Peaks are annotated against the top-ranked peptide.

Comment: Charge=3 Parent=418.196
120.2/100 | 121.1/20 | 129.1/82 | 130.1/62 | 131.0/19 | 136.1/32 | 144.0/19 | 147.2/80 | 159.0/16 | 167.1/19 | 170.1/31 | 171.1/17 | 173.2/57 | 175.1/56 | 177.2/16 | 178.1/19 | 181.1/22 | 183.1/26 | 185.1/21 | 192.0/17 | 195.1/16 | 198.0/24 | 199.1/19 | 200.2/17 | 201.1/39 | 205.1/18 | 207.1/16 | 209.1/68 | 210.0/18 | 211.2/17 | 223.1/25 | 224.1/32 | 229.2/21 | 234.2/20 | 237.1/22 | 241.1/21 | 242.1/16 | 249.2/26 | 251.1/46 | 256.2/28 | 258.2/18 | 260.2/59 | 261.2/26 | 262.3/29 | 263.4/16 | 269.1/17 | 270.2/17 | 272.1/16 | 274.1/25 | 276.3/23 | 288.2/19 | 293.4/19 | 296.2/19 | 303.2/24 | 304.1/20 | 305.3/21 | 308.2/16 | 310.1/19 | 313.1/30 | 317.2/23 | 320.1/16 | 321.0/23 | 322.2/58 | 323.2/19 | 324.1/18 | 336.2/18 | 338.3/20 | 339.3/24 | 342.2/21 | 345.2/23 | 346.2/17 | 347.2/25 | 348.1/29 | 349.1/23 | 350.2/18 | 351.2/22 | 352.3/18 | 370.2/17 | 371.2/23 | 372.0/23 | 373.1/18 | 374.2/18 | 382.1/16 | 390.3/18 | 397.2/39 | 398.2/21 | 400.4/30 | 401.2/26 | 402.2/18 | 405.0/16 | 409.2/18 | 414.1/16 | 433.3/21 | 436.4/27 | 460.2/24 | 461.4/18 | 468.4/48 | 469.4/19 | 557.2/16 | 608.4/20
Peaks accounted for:
mz,ion
147.2,y1 +K
260.2,y2 +L
397.2,y3 +H
468.4,y4 +A
205.1,b2 +FG
372.0,b3 +S(+79.97)
129.1,y1-H2O
120.2,imm. F
469.4,y4 13C
Match: FGS(+79.97)ADNIAHLK - 98%
PTMs: phosphorylation on S3 | Calculated mass: 1251.5649 Da | Explained intensity: 18% | Backbone bonds with an ion: 6 of 10 | Observed mass: 1251.566 Da | Order not fixed by the main ion series: F1-G2, A4-I7

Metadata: organism=Mus musculus. Analysis was carried out on Orbitrap Fusion Lumos. MS2 resolution: low (0.5 m/z tolerance).